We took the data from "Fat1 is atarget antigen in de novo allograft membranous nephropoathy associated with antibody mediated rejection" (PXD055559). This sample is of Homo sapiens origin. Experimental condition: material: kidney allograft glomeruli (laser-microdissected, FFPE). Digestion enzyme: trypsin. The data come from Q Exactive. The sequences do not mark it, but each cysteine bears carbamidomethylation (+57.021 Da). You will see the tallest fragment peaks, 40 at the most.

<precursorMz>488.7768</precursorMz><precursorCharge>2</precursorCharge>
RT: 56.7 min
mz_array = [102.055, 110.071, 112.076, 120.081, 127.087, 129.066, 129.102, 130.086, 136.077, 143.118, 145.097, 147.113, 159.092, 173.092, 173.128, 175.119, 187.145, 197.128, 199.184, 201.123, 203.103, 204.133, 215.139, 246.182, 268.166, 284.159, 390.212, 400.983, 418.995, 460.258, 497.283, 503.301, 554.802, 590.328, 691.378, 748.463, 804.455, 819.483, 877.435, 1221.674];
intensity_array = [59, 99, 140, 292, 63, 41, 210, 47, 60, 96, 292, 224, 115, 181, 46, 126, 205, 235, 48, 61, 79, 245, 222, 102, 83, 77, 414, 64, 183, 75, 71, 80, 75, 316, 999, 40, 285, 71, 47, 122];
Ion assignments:
  147.113 y1
  204.133 y2
  390.212 y3
  503.301 y4
  590.328 y5
  691.378 y6
  804.455 y7
  173.092 b2
  129.102 y1-H2O
  130.086 y1-NH3
  268.166 b3-H2O
  145.097 a2
  173.128 SL-CO internal
  187.145 TI-CO internal
  197.128 TI-H2O internal
  201.123 SL internal
  215.139 TI internal
  159.092 Imm-W
Putative peptide: ATITSLWGK (99%)
Modified residues: none; Monoisotopic mass: 975.5389 Da; Precursor mass error: +0.1 ppm; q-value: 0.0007; Precursor neutral mass: 975.539 Da